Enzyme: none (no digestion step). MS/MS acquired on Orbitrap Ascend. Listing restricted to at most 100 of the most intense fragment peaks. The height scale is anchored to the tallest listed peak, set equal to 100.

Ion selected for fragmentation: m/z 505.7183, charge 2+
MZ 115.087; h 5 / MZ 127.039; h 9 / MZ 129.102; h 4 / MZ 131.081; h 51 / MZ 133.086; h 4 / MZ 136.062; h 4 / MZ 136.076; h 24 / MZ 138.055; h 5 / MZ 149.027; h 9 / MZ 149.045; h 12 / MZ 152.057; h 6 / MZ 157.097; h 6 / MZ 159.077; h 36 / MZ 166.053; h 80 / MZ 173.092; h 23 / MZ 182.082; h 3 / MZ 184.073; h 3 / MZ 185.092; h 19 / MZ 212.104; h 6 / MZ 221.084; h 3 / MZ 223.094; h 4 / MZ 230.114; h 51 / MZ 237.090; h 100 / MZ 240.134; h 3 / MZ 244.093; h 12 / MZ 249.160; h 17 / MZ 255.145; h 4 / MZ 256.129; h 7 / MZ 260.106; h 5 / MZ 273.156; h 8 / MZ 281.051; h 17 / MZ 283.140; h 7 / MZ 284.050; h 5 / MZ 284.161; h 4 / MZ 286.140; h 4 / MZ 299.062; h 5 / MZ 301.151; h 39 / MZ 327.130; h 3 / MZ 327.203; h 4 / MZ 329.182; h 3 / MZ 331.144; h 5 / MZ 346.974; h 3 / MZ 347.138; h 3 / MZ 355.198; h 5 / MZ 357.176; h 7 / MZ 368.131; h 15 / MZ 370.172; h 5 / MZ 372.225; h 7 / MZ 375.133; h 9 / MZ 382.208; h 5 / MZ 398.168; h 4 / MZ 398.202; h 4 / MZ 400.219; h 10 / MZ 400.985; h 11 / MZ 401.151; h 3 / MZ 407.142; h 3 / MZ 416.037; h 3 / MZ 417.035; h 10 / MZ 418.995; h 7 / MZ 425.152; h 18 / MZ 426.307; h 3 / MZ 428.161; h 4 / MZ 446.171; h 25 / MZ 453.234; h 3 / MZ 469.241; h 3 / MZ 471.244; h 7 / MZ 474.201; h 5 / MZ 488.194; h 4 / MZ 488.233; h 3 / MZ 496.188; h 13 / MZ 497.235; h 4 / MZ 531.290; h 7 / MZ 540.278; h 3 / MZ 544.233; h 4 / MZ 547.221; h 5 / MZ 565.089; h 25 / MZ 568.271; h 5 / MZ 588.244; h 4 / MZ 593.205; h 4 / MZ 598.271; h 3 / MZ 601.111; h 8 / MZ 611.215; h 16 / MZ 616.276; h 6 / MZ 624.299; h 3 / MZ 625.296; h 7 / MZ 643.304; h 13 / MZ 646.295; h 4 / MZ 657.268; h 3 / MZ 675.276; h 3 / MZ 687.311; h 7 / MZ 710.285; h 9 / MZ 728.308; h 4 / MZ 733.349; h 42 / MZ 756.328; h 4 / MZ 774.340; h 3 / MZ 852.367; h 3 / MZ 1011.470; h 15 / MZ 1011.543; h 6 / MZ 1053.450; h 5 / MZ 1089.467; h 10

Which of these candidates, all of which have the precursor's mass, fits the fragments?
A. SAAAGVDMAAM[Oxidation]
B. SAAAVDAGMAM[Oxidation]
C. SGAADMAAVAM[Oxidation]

SAAAVDAGMAM[Oxidation], listed as B. Number of matched b and y ions: 8 for A, 14 for B and 4 for C.

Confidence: 99%
Annotation: {"166.053": "y1", "237.090": "y2", "368.131": "y3", "425.152": "y4", "496.188": "y5", "611.215": "y6", "710.285": "y7", "852.367": "y9", "159.077": "b2", "230.114": "b3", "301.151": "b4", "400.219": "b5", "643.304": "b8", "774.340": "b9", "173.092": "y2-CH4SO", "407.142": "y4-H2O", "547.221": "y6-CH4SO", "593.205": "y6-H2O", "212.104": "b3-H2O", "283.140": "b4-H2O", "382.208": "b5-H2O", "497.235": "b6-H2O", "568.271": "b7-H2O", "625.296": "b8-H2O", "756.328": "b9-H2O", "131.081": "a2", "273.156": "a4", "372.225": "a5", "244.093": "int(DAG)", "260.106": "int(AGM)", "286.140": "int(AVD)", "331.144": "int(AGMA)", "357.176": "int(AAVD)", "375.133": "int(DAGM)"}